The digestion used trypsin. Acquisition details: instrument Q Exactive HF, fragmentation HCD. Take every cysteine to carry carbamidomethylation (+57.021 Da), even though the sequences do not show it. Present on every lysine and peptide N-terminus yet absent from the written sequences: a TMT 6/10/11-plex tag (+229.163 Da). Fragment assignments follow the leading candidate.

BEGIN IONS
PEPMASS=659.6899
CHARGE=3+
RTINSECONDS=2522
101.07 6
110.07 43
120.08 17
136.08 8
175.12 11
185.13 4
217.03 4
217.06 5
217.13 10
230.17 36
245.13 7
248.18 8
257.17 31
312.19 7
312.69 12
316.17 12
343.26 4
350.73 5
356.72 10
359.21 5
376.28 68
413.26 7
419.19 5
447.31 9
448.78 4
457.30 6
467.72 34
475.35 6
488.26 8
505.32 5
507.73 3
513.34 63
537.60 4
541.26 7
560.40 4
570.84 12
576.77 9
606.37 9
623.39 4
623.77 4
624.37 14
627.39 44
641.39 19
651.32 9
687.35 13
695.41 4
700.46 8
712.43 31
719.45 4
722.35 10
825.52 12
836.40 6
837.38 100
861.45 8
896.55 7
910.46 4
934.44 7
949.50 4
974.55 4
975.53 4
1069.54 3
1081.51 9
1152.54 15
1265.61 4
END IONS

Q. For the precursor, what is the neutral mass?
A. 1976.048 Da, the result of (m/z minus 1.00728) times 3.

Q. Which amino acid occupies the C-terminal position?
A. Residue: lysine (K).

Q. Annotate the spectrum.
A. [(376.28, "y1 +K"), (513.34, "y2 +H"), (257.17, "y2^2"), (641.39, "y3 +Q"), (712.43, "y4 +A"), (356.72, "y4^2"), (825.52, "y5 +L"), (413.26, "y5^2"), (896.55, "y6 +A"), (448.78, "y6^2"), (570.84, "y8^2 +PF"), (359.21, "b1 +E"), (488.26, "b2 +E"), (651.32, "b3 +Y"), (722.35, "b4 +A"), (837.38, "b5 +D"), (934.44, "b6 +P"), (1081.51, "b7 +F"), (1152.54, "b8 +A"), (624.37, "y3-NH3"), (312.69, "y3-NH3^2"), (185.13, "internal AL"), (217.13, "internal PF-CO"), (245.13, "internal PF"), (316.17, "internal PFA"), (101.07, "immonium Q"), (110.07, "immonium H"), (120.08, "immonium F"), (136.08, "immonium Y"), (230.17, "cleaved tag")]

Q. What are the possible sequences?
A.
#1 EEYADPFALAQHK, 99%

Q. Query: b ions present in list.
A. b1, b2, b3, b4, b5, b6, b7 and b8.

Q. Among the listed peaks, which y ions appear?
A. y1, y2, y3, y4, y5, y6 and y8.

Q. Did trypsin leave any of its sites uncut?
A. No missed sites.

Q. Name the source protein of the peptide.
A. INSM transcriptional repressor 1 (Insm1, A0A8I6GJX9), residues 441 to 453.